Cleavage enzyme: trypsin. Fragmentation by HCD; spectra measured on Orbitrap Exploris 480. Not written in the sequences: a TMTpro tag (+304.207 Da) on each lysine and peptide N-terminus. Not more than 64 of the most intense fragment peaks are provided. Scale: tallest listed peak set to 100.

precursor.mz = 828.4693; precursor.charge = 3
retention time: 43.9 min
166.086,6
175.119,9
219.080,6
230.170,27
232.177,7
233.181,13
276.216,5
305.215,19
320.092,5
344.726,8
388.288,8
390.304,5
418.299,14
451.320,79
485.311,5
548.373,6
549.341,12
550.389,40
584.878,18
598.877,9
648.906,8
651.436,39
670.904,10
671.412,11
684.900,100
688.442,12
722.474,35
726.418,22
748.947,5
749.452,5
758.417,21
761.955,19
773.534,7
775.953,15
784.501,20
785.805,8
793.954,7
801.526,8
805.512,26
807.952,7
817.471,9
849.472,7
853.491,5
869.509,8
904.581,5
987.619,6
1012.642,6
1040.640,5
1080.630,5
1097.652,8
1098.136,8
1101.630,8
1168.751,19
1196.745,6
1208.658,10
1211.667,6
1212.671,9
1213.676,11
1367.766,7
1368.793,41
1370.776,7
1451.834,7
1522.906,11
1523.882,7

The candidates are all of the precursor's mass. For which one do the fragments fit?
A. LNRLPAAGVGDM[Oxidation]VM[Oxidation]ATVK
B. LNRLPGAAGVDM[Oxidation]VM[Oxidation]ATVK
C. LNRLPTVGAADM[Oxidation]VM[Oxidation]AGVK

Which one? A, LNRLPAAGVGDM[Oxidation]VM[Oxidation]ATVK. Series b and y, matched ions: 17 for A, 14 for B and 6 for C.

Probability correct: 99%
Fragment matches: {"219.080": "int M[Oxidation]A", "305.215": "whole tag", "320.092": "int GDM[Oxidation]", "344.726": "b(3)++", "390.304": "a(1)", "418.299": "b(1)", "451.320": "y(1)", "485.311": "b(6)++", "549.341": "b(8)++", "550.389": "y(2)", "598.877": "b(9)++", "651.436": "y(3)", "671.412": "b(3)-NH3", "684.900": "b(11)++", "688.442": "b(3)", "722.474": "y(4)", "758.417": "b(12)++", "773.534": "a(4)", "784.501": "b(4)-NH3", "801.526": "b(4)", "805.512": "y(5)-CH4SO", "807.952": "b(13)++", "869.509": "y(5)", "904.581": "y(6)-CH4SO", "1168.751": "a(9)", "1196.745": "b(9)", "1368.793": "b(11)", "1451.834": "b(12)-CH4SO"}